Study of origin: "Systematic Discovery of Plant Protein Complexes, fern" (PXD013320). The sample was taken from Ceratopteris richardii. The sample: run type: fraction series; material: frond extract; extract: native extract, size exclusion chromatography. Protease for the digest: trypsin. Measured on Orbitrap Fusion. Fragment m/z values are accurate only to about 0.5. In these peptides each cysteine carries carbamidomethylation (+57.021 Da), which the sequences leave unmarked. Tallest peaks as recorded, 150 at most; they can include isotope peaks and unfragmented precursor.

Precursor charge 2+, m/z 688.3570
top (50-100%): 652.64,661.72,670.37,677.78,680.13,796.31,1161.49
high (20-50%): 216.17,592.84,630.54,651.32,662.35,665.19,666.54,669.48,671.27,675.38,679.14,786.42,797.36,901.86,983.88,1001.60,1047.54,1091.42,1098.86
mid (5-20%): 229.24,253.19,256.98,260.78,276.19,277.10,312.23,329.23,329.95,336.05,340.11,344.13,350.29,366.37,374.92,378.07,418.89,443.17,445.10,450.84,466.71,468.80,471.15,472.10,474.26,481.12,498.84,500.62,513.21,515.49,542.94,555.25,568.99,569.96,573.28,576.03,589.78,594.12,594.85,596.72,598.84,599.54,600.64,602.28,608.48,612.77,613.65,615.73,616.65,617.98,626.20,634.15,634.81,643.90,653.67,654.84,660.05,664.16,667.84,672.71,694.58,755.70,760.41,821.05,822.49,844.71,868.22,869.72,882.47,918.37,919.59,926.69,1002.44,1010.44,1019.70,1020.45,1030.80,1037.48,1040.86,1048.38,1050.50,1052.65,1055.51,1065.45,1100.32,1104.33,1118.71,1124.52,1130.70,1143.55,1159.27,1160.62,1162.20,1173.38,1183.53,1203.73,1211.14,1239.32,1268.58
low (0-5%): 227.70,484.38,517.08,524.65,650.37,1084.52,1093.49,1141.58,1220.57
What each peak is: 216.17 -> b2 | 276.19 -> y2 | 312.23 -> b3-NH3 | 329.23 -> b3 | 474.26 -> y4 | 662.35 -> y6 | 679.14 -> precursor-H2O++ | 918.37 -> y8 | 1001.60 -> b9 | 1002.44 -> b9 13C | 1047.54 -> y9 | 1048.38 -> y9 13C | 1160.62 -> y10
Possible identities:
#1 SQLEQQTSVVEK (99%)
Explained intensity: 12%
Backbone bonds with an ion: 7 of 11
Precursor neutral mass: 1374.699 Da